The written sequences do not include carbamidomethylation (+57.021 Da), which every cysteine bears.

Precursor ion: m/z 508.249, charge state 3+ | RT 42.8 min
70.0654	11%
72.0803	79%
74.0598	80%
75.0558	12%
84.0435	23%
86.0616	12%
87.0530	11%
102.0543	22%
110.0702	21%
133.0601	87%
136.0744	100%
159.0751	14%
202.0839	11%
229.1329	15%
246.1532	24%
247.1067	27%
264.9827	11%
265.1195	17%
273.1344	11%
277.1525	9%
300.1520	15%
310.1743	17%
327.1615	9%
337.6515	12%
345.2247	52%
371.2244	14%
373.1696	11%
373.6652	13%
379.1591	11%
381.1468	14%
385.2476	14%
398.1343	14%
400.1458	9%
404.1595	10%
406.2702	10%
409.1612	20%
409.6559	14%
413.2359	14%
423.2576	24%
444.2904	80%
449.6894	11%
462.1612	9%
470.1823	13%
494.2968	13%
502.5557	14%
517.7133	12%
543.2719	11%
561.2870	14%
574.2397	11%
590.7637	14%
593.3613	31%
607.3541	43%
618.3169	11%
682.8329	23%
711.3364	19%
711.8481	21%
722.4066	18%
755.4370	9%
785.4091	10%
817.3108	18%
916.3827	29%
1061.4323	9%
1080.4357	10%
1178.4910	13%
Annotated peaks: y2 +AR 246.1532; y3 +V 345.2247; y4 +V 444.2904; y5 +Y 607.3541; y9(2+) 561.2870; y10(2+) +N 618.3169; y11(2+) +E 682.8329; y12(2+) +G 711.3364; b2 +TG 159.0751; b7 817.3108; b7(2+) 409.1612; b8 +V 916.3827; b10 +YV 1178.4910; y2-NH3 229.1329; b8-H2O(2+) 449.6894; b9-H2O 1061.4323; a1 74.0598; imm V 72.0803; imm E-H2O 84.0435; imm E 102.0543; imm H 110.0702; imm Y 136.0744
Sequence: TGENHYDVYVVAR
Confidence: 99%
PTMs: none; Elemental formula: C67H99N19O22; Explained intensity: 53%; Cleavages seen: 9 of 12; Protein match: Cytochrome C oxidase subunit II (cbaB, I3R352); Residues: 63-75; Taxon: Haloferax mediterranei

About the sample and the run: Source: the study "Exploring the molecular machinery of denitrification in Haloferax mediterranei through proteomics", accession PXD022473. Sample origin: Haloferax mediterranei ATCC 33500. Experimental condition: strain: R-4 (ATCC 33500); material: membrane fraction (detergent micelles); genotype: wild type; treatment: anaerobic with 50 mM nitrate (denitrifying); time: 6 days anaerobic incubation; medium: 20% salt water with 0.5% yeast extract; extract: Triton X-100 solubilised membrane proteins; method: reversed-phase peptide LC, positive ESI QTOF, Auto MS/MS. The protease here was trypsin. These are CID spectra.